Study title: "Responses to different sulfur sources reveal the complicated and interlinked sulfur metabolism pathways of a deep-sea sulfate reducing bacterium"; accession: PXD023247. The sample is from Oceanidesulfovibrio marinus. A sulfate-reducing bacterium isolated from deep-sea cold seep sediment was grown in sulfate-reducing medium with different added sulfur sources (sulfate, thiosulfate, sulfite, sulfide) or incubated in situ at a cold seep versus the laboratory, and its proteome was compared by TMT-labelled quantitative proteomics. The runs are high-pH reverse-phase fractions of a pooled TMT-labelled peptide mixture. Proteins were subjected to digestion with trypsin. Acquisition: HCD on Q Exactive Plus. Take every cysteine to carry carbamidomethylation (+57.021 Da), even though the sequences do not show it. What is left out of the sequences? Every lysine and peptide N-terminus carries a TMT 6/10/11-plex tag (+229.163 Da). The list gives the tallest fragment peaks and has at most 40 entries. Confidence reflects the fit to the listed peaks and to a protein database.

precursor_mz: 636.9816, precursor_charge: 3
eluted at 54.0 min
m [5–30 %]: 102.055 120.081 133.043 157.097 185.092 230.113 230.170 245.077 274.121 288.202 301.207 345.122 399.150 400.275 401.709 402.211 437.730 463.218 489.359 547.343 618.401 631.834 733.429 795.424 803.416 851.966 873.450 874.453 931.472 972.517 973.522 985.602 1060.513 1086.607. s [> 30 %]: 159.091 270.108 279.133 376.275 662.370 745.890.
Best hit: AVFDPGDELLCPSPY (95%)
Modifications: only the fixed ones; Precursor error: +2.7 ppm; Intensity explained: 47%; Bond coverage: 8 of 14; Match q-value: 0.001; Precursor neutral mass: 1907.923 Da; Cleavage: one end was not made by the enzyme; Order taken from the database: P5-D7, L9-C11, P12-S13, P14-Y15
Fragment ions: 102.055 imm E; 120.081 imm F; 133.043 imm C(cam); 230.170 intact tag; 270.108 internal DPG; 279.133 y2; 301.207 b1; 345.122 internal CPS; 399.150 internal PGDE; 400.275 b2; 463.218 y4; 547.343 b3; 662.370 b4; 931.472 b7; 1060.513 b8